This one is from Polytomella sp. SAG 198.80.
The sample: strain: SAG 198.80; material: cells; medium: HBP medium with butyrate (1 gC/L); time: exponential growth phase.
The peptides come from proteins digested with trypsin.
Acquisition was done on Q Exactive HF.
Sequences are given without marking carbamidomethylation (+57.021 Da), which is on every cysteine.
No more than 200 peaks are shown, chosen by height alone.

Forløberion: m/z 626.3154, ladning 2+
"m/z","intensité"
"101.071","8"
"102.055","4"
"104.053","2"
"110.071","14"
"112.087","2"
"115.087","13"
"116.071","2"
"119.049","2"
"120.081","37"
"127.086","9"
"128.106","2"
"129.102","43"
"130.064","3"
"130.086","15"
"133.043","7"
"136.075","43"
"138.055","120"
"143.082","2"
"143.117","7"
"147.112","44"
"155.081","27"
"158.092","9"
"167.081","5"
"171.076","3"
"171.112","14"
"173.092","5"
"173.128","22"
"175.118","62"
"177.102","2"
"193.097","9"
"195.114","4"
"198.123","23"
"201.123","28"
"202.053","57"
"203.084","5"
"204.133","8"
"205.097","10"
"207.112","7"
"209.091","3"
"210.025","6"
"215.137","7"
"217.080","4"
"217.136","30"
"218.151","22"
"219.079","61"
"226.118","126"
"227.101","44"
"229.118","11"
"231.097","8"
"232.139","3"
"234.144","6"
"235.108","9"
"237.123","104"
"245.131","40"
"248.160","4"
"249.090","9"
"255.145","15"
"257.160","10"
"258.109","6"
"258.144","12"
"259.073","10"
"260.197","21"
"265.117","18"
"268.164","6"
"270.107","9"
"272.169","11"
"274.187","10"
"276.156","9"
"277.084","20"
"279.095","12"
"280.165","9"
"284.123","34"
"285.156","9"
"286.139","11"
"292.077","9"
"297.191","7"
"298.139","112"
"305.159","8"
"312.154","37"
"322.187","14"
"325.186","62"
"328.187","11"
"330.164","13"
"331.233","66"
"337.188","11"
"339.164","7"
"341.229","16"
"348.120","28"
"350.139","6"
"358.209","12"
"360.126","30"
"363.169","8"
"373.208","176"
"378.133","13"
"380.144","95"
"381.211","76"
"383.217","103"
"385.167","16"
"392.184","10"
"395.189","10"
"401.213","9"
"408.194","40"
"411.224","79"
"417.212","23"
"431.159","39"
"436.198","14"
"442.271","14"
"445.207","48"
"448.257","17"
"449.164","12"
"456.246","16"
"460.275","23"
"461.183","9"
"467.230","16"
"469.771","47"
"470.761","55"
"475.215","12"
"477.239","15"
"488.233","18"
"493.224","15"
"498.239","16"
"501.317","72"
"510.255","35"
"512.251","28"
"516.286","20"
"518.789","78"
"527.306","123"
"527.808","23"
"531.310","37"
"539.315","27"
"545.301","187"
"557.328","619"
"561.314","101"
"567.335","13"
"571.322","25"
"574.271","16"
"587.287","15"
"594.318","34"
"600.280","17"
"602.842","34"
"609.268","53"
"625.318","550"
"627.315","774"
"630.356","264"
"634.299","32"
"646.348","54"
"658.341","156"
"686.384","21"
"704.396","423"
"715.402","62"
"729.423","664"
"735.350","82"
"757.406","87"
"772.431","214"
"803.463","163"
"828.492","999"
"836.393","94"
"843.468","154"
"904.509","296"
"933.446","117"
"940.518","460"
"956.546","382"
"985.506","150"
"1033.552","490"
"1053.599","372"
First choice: AM[Oxidation]ETVFPEALK
Confidence: confident, 99%
Close rivals: n/a
PTMs: oxidation on M2
Formula: C56H90N12O18S
Calculated monoisotopic mass: 1250.6217 Da
Explained intensity: 25%
Backbone bonds with an ion: 9 of 10
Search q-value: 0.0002
Neutral mass: 1250.616 Da
Labelled peaks:
557.33 → y5
1033.55 → y9
704.40 → y6
904.51 → y8
803.46 → y7
298.14 → internal PEA
411.22 → internal PEAL
331.23 → y3
219.08 → b2
445.21 → internal FPEA
147.11 → y1
129.10 → y1-H2O
431.16 → b4-H2O
312.15 → internal ETV-H2O
120.08 → F immonium
284.12 → b3-CH4SO
594.32 → parent-CH4SO 2+
348.12 → b3
539.32 → y5-H2O
155.08 → b2-CH4SO
460.28 → y4
686.38 → y6-H2O
260.20 → y2
130.09 → y1-NH3
378.13 → internal M[Oxidation]ET
330.16 → internal ETV
449.16 → b4
102.06 → E immonium
104.05 → M immonium